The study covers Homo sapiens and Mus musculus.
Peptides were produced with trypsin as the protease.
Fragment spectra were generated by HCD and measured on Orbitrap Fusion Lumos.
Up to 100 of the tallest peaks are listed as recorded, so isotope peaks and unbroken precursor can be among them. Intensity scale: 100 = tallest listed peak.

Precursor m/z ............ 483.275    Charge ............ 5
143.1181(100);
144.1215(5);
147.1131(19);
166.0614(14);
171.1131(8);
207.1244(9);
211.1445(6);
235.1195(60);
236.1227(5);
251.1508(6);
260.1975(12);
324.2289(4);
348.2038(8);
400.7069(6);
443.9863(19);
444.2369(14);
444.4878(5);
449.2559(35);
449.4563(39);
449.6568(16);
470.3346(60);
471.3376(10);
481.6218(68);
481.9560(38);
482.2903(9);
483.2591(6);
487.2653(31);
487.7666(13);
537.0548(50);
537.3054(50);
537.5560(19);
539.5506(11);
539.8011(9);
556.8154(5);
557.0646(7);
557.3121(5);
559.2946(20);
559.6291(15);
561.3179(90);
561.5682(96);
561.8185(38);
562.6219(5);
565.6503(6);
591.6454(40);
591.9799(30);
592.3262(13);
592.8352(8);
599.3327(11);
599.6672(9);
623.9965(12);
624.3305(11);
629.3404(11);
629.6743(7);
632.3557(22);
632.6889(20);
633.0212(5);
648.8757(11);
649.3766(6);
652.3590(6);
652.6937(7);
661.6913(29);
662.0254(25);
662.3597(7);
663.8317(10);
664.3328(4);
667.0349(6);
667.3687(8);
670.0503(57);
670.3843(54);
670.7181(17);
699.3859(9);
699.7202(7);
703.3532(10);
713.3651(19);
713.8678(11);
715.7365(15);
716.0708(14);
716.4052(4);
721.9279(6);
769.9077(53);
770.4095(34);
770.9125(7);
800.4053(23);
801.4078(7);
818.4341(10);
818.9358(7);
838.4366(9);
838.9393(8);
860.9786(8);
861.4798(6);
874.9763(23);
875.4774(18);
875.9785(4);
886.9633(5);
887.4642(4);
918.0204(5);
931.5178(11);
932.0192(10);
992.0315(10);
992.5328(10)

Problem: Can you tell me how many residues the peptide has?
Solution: The peptide is 21 residues long.

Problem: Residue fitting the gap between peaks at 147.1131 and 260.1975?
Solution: The residue mass of leucine or isoleucine (L/I) is 113.0841, which matches the gap of 113.0844.

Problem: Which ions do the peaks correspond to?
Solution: 147.11 y1 +K; 260.20 y2 +I; 470.33 y4 +PL; 721.93 y12^2+; 481.62 y12^3+; 565.65 y14^3+ +HD; 632.36 y16^3+ +VT; 670.05 y17^3+ +L; 715.74 y18^3+ +H; 449.26 y19^5+ +P; 171.11 b2 +GI; 599.33 b11^2+; 143.12 a2; 324.23 PLI internal; 348.20 IPH internal; 144.12 a2 iso1; 449.46 y19^5+ iso1; 449.66 y19^5+ iso2; 471.34 y4 iso1; 481.96 y12^3+ iso1; 482.29 y12^3+ iso2; 632.69 y16^3+ iso1; 633.02 y16^3+ iso2; 670.38 y17^3+ iso1; 670.72 y17^3+ iso2; 716.07 y18^3+ iso1; 716.41 y18^3+ iso2

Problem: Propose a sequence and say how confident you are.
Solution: GIPHLVTHDARTIRYPDPLIK, 99%